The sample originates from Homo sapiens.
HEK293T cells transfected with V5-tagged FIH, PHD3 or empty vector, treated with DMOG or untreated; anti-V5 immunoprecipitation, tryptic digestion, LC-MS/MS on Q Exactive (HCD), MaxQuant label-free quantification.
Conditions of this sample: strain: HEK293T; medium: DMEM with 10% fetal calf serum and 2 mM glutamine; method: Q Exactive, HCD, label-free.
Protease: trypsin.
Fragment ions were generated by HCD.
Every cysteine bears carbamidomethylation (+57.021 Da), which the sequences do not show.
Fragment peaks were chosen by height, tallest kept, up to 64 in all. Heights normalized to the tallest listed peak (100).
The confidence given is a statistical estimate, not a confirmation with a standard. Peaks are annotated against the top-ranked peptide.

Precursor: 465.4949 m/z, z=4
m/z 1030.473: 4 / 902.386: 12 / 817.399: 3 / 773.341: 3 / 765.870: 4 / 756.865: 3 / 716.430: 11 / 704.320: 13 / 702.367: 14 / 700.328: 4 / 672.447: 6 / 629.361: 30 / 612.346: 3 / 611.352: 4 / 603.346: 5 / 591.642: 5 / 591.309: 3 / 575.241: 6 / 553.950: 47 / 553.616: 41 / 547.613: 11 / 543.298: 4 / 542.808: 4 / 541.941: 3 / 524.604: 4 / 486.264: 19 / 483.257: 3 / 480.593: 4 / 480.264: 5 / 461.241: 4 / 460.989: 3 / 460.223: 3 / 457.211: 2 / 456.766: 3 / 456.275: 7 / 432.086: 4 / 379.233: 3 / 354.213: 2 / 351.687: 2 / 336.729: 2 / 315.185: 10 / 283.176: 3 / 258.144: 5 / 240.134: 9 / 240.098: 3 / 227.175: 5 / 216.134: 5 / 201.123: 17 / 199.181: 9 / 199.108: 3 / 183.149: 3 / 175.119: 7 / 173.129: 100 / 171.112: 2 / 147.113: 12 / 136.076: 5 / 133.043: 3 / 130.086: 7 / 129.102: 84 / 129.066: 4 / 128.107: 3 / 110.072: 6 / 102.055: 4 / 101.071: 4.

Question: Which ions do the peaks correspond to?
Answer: [(147.113, "y1 +K"), (629.361, "y6"), (315.185, "y6++"), (379.233, "y7++ +K"), (542.808, "y10++ +PTE"), (486.264, "y13+++ +SRE"), (524.604, "y14+++ +D"), (553.616, "y15+++ +S"), (591.309, "y16+++ +L"), (201.123, "b2 +SL"), (129.102, "y1-H2O"), (130.086, "y1-NH3"), (258.144, "y2-H2O"), (611.352, "y6-H2O"), (173.129, "a2"), (460.989, "precursor-H2O++++"), (461.241, "precursor-NH3++++"), (171.112, "internal PT-CO"), (199.108, "internal PT"), (283.176, "internal KPG"), (354.213, "internal PGKA"), (483.257, "internal PGKAE"), (102.055, "Imm-E"), (553.950, "y15+++ isotope"), (591.642, "y16+++ isotope")]

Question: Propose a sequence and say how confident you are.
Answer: SLSDSREPTEKPGKAEK
Confidence: 0.99

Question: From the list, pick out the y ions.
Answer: y1, y6, y7, y10, y13, y14, y15 and y16.

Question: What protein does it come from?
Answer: Zinc finger protein 318 (ZNF318, Q5VUA4), residues 991 to 1007.